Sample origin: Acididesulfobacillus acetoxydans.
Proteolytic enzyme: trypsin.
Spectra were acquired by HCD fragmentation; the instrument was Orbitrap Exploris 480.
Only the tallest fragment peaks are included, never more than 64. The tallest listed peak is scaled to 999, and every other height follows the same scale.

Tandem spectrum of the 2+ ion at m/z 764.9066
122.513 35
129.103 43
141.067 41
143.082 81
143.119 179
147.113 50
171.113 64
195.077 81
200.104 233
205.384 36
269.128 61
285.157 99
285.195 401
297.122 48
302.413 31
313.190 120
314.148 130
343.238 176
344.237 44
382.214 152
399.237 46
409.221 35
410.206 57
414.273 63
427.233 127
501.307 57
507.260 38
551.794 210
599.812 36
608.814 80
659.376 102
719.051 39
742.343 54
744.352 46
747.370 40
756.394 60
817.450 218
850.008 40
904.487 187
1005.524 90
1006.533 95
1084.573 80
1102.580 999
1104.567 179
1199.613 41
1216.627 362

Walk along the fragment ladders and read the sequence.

Precursor (2+) at m/z 764.9066: neutral mass 1527.799 Da.

y series | from C-terminus | start H2O + H+ (19.018):
y1 147.113: +128.095 = K
y3 343.238: +196.125 = possibly P + V (order not shown)
y4 414.273: +71.035 = A
y5 501.307: +87.034 = S
y7 659.376: +158.069 = possibly A + S, or G + T (order not shown)
y9 817.450: +158.074 = possibly A + S, or G + T (order not shown)
y10 904.487: +87.037 = S
y11 1005.524: +101.037 = T
y12 1102.580: +97.056 = P
y13 1216.627: +114.047 = N
Difference between MH+ and the last y ion: 312.18 = a gap of unknown composition

Reading the b ions from the N-terminus, with a proton (1.007) as the start:
b2 143.082: +142.075 = a mass that would fit A + A
b3 200.104: +57.022 = G
b4 313.190: +113.086 = L/I
b5 427.233: +114.043 = N

Combined: [142.075]GLNPTS[158.074][158.069]SA[196.125]K. These steps give only the mass of each gap. Mass does not tell L from I, so L stands for either.

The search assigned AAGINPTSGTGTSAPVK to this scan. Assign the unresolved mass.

142.075 = AA (calculated 142.074)
158.074 = GT (calculated 158.069)
158.069 = GT (calculated 158.069)
196.125 = PV (calculated 196.121)
The whole peptide comes to 1527.789 Da, against 1527.799 measured.

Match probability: 0.99
Peaks accounted for:
147.113 → y1
343.238 → y3
414.273 → y4
501.307 → y5
659.376 → y7
817.450 → y9
904.487 → y10
1005.524 → y11
1102.580 → y12
551.794 → y12++
1216.627 → y13
608.814 → y13++
143.082 → b2
200.104 → b3
313.190 → b4
427.233 → b5
129.103 → y1-H2O
1084.573 → y12-H2O
599.812 → y13-H2O++
410.206 → b5-NH3
507.260 → b6-NH3
285.195 → a4
399.237 → a5
756.394 → parent-NH3++
143.119 → int(GI-CO)
171.113 → int(GI)
285.157 → int(GIN)
382.214 → int(GINP)
1006.533 → y11 M+1